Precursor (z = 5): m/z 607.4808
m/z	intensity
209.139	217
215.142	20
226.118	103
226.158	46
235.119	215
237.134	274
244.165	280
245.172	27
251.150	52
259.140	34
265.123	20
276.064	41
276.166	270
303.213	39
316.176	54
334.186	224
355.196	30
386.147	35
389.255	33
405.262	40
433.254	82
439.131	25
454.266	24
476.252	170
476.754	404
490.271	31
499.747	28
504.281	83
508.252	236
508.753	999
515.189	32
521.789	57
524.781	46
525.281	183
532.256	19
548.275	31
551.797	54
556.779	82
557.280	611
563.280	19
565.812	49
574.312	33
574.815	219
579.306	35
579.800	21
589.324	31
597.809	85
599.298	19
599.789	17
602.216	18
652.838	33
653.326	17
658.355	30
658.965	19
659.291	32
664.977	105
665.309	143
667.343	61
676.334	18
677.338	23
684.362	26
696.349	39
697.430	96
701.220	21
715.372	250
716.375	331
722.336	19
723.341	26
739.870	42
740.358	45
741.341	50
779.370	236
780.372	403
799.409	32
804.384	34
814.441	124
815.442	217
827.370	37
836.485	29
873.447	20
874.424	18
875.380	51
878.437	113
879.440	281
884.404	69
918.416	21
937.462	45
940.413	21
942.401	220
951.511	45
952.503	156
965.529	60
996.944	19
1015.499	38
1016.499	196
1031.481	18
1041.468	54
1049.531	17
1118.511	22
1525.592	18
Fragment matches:
244.165  y2
942.401  b7
665.309  y17^3+ M+1
664.977  y17^3+
697.430  y6
504.281  b4
433.254  y8-NH3^2+
884.404  y15^2+
667.343  b5
521.789  y9^2+
1041.468  b8
739.870  y13^2+
696.349  y12^2+
827.370  b6
579.306  y10^2+
804.384  y14^2+
389.255  b3
652.838  y11^2+
355.196  y3-H2O
454.266  y4-H2O
Candidate: KLFDYC[Carbamidomethyl]DVPQC[Carbamidomethyl]ESSFDC[Carbamidomethyl]GKPKVEPK
Probability correct: 90%
Modified residues: carbamidomethylation on C6, carbamidomethylation on C11 and carbamidomethylation on C17 | Chemical formula: C132H201N33O43S3 | Monoisotopic mass: 3032.3718 Da | Mass error: -1.4 ppm | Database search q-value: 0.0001 | Measured neutral mass: 3032.368 Da

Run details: enzyme=trypsin.